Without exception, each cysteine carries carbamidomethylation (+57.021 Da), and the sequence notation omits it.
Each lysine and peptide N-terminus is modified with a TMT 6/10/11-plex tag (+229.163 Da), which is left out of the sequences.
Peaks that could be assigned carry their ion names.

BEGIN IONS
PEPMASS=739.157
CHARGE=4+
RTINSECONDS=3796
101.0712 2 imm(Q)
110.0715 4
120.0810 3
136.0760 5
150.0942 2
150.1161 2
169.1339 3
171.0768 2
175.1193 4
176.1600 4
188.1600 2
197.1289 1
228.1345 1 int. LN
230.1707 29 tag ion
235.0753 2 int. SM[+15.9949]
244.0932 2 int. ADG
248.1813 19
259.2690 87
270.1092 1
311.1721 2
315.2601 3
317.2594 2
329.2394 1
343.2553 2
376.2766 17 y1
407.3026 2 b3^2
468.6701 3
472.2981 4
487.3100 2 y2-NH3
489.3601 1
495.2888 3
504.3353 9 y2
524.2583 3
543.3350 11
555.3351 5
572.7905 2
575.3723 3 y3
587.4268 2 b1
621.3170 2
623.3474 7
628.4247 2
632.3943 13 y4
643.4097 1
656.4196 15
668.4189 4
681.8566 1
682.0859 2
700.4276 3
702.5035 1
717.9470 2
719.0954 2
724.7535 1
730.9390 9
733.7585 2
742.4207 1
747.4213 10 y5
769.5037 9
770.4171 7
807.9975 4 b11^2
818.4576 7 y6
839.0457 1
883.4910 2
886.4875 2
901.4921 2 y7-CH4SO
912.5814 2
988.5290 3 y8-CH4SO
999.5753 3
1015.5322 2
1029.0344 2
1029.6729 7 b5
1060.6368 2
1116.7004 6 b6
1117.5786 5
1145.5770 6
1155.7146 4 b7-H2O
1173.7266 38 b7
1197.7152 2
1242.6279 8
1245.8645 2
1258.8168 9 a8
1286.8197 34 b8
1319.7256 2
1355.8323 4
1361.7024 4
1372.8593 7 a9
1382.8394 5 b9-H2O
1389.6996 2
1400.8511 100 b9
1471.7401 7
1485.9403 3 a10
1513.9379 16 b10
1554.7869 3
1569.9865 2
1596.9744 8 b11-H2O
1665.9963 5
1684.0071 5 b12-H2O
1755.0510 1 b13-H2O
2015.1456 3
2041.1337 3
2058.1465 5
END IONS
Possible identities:
1. KILSESGLNITSAESM[+15.9949]ADGAQK, 0.99
Mods: oxidation on M16
Theoretical neutral mass: 2952.6046 Da
Intensity explained: 51%
Cleavages seen: 15 of 21
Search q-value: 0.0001
From protein: Succinate--CoA ligase [ADP-forming] subunit beta (sucC, P80886)
Taxon: Bacillus subtilis
Measured neutral mass: 2952.599 Da
Order not fixed by the main ion series: S4-E5, S12-M16

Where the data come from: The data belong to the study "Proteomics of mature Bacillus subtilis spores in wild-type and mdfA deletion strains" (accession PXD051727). Taxon: Bacillus subtilis PY79. The sample: strain: PY79; material: mature spores; extract: high pH reversed-phase peptide fraction; fraction: 5. The sample was digested using trypsin. MS/MS acquired on Orbitrap Fusion.